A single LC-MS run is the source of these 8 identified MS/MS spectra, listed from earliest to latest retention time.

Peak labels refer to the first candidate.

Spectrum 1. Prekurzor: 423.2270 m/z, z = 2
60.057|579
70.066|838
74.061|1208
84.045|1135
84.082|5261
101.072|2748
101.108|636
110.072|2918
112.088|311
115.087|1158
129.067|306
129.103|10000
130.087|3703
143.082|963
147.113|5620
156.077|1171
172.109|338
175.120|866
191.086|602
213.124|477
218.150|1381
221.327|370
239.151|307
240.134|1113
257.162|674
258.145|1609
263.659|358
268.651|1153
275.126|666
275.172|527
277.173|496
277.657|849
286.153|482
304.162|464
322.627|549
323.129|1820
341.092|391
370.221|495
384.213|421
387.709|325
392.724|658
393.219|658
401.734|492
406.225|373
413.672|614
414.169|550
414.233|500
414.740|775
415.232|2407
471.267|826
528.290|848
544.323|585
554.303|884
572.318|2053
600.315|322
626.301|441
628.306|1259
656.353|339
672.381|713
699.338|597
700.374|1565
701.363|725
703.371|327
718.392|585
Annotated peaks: 84.045 (Imm-E-H2O) | 84.082 (Imm-K-NH3) | 101.108 (Imm-K) | 112.088 (Imm-R-NH3) | 115.087 (a2) | 129.103 (y1-H2O) | 130.087 (y1-NH3) | 143.082 (b2) | 147.113 (y1) | 218.150 (y2) | 370.221 (b4) | 387.709 (y7^2) | 600.315 (a6) | 628.306 (b6) | 699.338 (b7) | 703.371 (y6)
Top candidate: AAAREEAK
Assignment confidence: high, 95%
Other candidates: none
Mods: none | Monoisotopic mass: 844.4403 Da | Intensity explained: 45%

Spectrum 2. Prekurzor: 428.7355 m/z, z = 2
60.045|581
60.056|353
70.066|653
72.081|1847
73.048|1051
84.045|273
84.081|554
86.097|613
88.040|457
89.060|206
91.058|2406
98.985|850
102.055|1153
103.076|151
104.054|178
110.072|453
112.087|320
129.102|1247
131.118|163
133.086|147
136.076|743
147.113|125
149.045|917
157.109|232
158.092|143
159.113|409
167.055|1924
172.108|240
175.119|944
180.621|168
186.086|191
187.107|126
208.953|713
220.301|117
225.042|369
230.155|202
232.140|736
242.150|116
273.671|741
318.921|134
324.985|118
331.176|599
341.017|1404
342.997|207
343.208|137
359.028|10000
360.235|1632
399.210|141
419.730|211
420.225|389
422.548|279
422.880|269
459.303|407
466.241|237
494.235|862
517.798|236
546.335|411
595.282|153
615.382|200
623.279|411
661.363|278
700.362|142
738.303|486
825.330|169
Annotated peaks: 70.066 (Imm-P) | 84.045 (Imm-E-H2O) | 86.097 (Imm-L/I) | 102.055 (Imm-E) | 112.087 (Imm-R-NH3) | 157.109 (y1-H2O) | 158.092 (y1-NH3) | 175.119 (y1) | 232.140 (y2) | 419.730 (parent-H2O^2) | 420.225 (parent-NH3^2) | 494.235 (b4-H2O) | 700.362 (y6)
Top candidate: RPEELGR
Assignment confidence: high, 90%
Other candidates: none
Mods: none | Monoisotopic mass: 855.4563 Da | Intensity explained: 16%

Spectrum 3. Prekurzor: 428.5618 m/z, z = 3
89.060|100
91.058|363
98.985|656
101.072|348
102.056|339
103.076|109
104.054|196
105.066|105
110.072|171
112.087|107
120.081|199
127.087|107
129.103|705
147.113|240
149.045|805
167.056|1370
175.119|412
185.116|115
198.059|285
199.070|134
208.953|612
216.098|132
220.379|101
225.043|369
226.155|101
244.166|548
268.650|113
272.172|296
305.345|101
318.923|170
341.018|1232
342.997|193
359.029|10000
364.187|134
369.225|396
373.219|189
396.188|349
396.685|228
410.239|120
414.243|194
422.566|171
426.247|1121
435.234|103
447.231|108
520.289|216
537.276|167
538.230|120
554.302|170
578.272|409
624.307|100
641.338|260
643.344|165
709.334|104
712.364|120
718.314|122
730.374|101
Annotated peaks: 101.072 (Imm-Q) | 102.056 (Imm-E) | 112.087 (Imm-R-NH3) | 175.119 (y1) | 185.116 (y3^2) | 272.172 (y2) | 369.225 (y3) | 410.239 (b4-NH3) | 426.247 (y4) | 537.276 (y5-NH3) | 554.302 (y5) | 624.307 (y6-NH3) | 641.338 (y6) | 643.344 (b6) | 712.364 (b7-H2O) | 730.374 (b7)
Top candidate: KLGQSESQGPPR
Assignment confidence: high, 90%
Other candidates: none
Mods: none | Monoisotopic mass: 1282.6630 Da | Intensity explained: 17%

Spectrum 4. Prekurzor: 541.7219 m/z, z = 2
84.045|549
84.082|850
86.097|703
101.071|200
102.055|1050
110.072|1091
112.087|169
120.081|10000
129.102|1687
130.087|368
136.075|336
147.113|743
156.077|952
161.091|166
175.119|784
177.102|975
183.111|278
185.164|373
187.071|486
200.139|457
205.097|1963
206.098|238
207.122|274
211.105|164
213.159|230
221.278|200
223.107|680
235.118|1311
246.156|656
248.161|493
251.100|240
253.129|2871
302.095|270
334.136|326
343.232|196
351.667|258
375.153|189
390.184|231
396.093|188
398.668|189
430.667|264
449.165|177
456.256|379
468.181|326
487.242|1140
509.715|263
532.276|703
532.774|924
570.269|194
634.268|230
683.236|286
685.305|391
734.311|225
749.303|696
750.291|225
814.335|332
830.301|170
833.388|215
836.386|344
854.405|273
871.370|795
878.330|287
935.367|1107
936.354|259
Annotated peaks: 84.045 (Imm-E-H2O) | 102.055 (Imm-E) | 110.072 (Imm-H) | 120.081 (Imm-F) | 156.077 (y1) | 177.102 (a2) | 187.071 (internal GE) | 205.097 (b2) | 235.118 (y2-H2O) | 253.129 (y2) | 302.095 (internal GED) | 334.136 (b3) | 375.153 (y6^2) | 390.184 (y3) | 430.667 (y7-H2O^2) | 449.165 (b4) | 468.181 (y8^2) | 487.242 (y4) | 634.268 (y5) | 685.305 (y6-CH4SO) | 749.303 (y6) | 830.301 (b7) | 871.370 (y8-CH4SO) | 878.330 (y7) | 935.367 (y8)
Top candidate: FGEDM[+15.9949]PHPH
Assignment confidence: very high, 99%
Other candidates: none
Mods: oxidation on M5 | Monoisotopic mass: 1081.4287 Da | Intensity explained: 64%

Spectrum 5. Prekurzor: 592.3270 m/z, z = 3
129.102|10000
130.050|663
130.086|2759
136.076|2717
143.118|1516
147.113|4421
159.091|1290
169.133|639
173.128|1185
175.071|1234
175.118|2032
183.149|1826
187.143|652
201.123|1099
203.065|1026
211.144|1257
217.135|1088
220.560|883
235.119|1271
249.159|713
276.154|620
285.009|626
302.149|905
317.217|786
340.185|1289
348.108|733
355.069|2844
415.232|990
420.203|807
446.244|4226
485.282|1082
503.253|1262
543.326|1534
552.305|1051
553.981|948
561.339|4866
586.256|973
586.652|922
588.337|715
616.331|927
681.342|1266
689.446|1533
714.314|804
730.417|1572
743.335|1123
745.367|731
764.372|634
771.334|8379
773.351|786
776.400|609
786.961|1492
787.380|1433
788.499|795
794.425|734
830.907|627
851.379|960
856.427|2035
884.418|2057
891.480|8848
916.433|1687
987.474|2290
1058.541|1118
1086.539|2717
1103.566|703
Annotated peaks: 129.102 (y1-H2O) | 130.086 (y1-NH3) | 147.113 (y1) | 175.071 (a2) | 203.065 (b2) | 302.149 (internal PFG) | 317.217 (y3) | 415.232 (internal PFGL) | 552.305 (y10^2) | 553.981 (y15^3) | 561.339 (y5) | 586.652 (parent-NH3^3) | 730.417 (y13^2) | 786.961 (y14^2) | 787.380 (b7) | 788.499 (y7) | 916.433 (b8) | 987.474 (b9) | 1058.541 (a10) | 1086.539 (b10)
Top candidate: DSILRSDEAVKPFGLK
Assignment confidence: very high, 99%
Other candidates: none
Mods: none | Monoisotopic mass: 1773.9625 Da | Intensity explained: 39%

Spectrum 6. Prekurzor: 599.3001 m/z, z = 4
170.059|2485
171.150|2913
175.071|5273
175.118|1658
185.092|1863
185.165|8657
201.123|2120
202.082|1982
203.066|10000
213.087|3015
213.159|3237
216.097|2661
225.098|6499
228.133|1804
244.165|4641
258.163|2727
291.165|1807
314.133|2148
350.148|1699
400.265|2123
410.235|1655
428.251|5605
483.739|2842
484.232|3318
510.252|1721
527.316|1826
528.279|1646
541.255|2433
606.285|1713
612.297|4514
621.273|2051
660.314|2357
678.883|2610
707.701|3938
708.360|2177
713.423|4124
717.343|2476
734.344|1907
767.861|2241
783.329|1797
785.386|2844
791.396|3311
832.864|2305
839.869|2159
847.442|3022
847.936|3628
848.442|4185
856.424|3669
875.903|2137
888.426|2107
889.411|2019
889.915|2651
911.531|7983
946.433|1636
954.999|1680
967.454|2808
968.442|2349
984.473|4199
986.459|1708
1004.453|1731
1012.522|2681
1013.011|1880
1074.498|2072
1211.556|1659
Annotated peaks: 175.071 (a2) | 203.066 (b2) | 291.165 (y3) | 314.133 (internal PDT) | 541.255 (y5) | 606.285 (y11^2) | 612.297 (y6) | 707.701 (y19^3) | 708.360 (y7-NH3) | 791.396 (y14^2) | 847.936 (y15^2) | 848.442 (y15^2 iso1) | 888.426 (y8) | 954.999 (y17^2) | 986.459 (y9-NH3) | 1012.522 (y18^2) | 1074.498 (y10) | 1211.556 (y11)
Top candidate: SDAPDTLLLEKHADYIASYGSK
Assignment confidence: very high, 99%
Other candidates: none
Mods: none | Monoisotopic mass: 2393.1751 Da | Intensity explained: 30%

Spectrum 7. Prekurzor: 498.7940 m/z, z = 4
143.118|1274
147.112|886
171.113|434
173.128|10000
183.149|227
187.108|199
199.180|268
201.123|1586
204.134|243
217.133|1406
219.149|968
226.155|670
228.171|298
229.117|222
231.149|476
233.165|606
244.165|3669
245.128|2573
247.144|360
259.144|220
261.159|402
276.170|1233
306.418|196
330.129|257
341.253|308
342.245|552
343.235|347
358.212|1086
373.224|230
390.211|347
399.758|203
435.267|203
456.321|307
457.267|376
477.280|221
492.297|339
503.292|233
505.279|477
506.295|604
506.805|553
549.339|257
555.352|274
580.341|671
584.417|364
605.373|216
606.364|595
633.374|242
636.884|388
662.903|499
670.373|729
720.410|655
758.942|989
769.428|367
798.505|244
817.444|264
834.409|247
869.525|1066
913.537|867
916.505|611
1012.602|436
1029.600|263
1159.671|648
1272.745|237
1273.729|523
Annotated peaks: 147.112 (y1) | 173.128 (a2) | 201.123 (b2) | 217.133 (internal PF-CO) | 219.149 (internal FV-CO) | 226.155 (y2-H2O) | 228.171 (internal VK) | 233.165 (internal IF-CO) | 244.165 (y2) | 245.128 (internal PF) | 247.144 (internal FV) | 261.159 (internal IF) | 276.170 (internal FK) | 330.129 (internal VDD) | 341.253 (internal VKL) | 342.245 (y6^2) | 343.235 (y3) | 358.212 (internal PFI) | 373.224 (internal FKP) | 399.758 (y7^2) | 456.321 (y4) | 457.267 (y8^2) | 505.279 (internal PFIF) | 506.295 (y13^3) | 506.805 (y9^2) | 580.341 (y10^2) | 584.417 (y5) | 636.884 (y11^2) | 720.410 (b6) | 758.942 (y13^2) | 798.505 (y7) | 913.537 (y8) | 1012.602 (y9) | 1159.671 (y10) | 1272.745 (y11)
Top candidate: SIFKPFIFVDDVKLVPK
Assignment confidence: very high, 99%
Other candidates: none
Mods: none | Monoisotopic mass: 1991.1496 Da | Intensity explained: 76%

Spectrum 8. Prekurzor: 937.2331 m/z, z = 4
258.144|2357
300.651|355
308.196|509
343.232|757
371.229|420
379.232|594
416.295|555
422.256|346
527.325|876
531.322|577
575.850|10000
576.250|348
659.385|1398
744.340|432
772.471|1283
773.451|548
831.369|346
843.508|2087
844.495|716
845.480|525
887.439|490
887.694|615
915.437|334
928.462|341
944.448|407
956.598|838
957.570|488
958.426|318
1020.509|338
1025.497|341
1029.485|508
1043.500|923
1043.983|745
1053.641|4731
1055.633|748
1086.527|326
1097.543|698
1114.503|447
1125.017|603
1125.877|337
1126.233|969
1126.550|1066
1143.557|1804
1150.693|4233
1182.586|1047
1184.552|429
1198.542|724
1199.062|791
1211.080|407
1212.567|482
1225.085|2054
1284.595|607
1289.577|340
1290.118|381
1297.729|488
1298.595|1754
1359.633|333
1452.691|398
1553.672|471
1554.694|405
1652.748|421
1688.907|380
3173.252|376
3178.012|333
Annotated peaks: 258.144 (b3) | 308.196 (internal PPL) | 343.232 (a4) | 371.229 (b4) | 379.232 (internal PPLA) | 416.295 (y3) | 422.256 (y7^2) | 527.325 (y9^2) | 531.322 (y4) | 575.850 (y10^2) | 659.385 (y5) | 772.471 (y6) | 831.369 (b8) | 843.508 (y7) | 944.448 (b9) | 956.598 (y8) | 1020.509 (b18-H2O^2) | 1025.497 (b10-H2O) | 1029.485 (b18^2) | 1053.641 (y9) | 1143.557 (b20^2) | 1150.693 (y10) | 1182.586 (y30^3) | 1225.085 (b21^2) | 1290.118 (b22-NH3^2) | 1298.595 (b22^2) | 1688.907 (y14)
Top candidate: SLGLSDEEIVKFSEAEHWLDYFPPLAIQDLKR
Assignment confidence: very high, 99%
Other candidates: none
Mods: none | Monoisotopic mass: 3744.9039 Da | Intensity explained: 68%

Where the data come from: Organism(s): Homo sapiens. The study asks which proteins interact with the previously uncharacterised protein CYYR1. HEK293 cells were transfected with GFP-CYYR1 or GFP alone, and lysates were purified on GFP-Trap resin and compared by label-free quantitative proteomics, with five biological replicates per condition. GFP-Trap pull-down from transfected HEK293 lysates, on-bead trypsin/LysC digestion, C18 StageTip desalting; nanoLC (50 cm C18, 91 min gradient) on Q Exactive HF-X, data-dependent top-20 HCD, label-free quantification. Sample details: strain: HEK293; material: cell lysate; extract: GFP-Trap affinity pull-down. The digest was prepared with trypsin. Fragmentation: HCD; instrument: Q Exactive HF-X.